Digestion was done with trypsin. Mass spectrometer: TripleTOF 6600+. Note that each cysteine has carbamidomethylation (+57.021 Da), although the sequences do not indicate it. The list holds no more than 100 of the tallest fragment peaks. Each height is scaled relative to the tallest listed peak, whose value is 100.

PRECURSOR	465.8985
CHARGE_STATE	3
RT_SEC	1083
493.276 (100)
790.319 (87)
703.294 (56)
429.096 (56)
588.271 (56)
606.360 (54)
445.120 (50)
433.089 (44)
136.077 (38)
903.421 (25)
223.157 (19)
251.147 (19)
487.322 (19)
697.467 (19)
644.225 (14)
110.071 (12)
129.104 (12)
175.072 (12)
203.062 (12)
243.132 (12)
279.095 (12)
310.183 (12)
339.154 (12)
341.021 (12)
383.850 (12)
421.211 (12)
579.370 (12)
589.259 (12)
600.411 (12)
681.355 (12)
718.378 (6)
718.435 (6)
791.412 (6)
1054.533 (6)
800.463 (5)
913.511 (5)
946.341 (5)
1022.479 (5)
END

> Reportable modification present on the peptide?
Nope.

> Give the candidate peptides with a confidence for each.
HIIEISDYDYK
P(correct): 99%

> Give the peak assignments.
immonium H 110.071
y1-H2O 129.104
immonium Y 136.077
a2 223.157
IE internal 243.132
b2 251.147
DY internal 279.095
b4 493.276
y4 588.271
b5 606.360
y5 703.294
y6 790.319
y7 903.421

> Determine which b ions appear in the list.
b2, b4 and b5.